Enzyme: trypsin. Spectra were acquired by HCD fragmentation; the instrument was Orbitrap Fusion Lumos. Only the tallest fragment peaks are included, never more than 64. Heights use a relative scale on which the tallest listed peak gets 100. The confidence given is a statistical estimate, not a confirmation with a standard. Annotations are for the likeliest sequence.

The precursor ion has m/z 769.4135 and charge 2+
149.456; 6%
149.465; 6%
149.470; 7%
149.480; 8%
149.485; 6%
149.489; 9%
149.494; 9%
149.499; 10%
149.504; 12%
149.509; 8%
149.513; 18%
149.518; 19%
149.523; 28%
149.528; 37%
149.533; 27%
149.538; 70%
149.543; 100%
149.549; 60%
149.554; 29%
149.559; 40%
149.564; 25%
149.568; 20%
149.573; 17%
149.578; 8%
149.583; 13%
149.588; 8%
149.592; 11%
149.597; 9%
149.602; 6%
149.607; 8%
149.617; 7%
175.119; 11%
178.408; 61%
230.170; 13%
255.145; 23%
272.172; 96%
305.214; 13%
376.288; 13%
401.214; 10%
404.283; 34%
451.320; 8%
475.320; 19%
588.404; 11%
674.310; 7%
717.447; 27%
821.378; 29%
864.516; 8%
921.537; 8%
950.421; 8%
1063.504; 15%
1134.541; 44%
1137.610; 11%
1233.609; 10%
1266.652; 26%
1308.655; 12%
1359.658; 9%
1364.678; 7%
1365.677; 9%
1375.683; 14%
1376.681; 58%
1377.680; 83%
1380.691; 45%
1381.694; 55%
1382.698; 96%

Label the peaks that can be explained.
175.119 = y1+; 255.145 = y2-NH3+; 272.172 = y2+; 305.214 = cleaved tag; 376.288 = a1+; 401.214 = y3+; 404.283 = b1+; 475.320 = b2+; 588.404 = b3+; 674.310 = y6+; 717.447 = b4+; 821.378 = y7+; 864.516 = b5+; 921.537 = b6+; 950.421 = y8+; 1063.504 = y9+; 1134.541 = y10+; 1137.610 = b8+; 1266.652 = b9+

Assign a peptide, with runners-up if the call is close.
[TMTpro]-VALEFGSEEPR
Probability correct: 99%
Other possibilities: -

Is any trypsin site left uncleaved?
No site was missed.